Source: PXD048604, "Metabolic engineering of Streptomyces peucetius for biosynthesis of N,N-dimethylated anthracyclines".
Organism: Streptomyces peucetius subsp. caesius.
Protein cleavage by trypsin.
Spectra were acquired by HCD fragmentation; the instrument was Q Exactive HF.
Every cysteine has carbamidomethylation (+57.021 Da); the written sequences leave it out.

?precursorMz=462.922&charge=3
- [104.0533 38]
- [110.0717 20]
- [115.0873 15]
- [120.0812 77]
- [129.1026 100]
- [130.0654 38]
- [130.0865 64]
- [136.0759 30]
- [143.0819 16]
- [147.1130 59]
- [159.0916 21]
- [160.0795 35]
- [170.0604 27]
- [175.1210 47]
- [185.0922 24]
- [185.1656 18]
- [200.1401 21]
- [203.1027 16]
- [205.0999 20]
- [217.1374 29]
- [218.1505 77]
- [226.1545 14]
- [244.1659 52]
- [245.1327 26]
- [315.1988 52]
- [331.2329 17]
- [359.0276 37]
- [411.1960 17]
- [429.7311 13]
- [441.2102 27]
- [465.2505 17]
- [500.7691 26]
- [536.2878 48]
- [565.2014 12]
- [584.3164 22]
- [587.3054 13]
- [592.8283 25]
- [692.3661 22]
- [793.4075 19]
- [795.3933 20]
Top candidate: TTLAAAGGDVAGARR
Reliability: firm
Modifications: none | Molecular formula: C56H99N21O20 | Calculated mass: 1385.7375 Da | Observed mass: 1385.744 Da
Peak labels: {"175.12": "y1", "185.09": "b2-H2O", "203.10": "b2", "315.20": "y6(2+)", "429.73": "y9(2+)", "465.25": "y10(2+)", "500.77": "y11(2+)", "536.29": "y12(2+)", "584.32": "y13-NH3(2+)", "592.83": "y13(2+)"}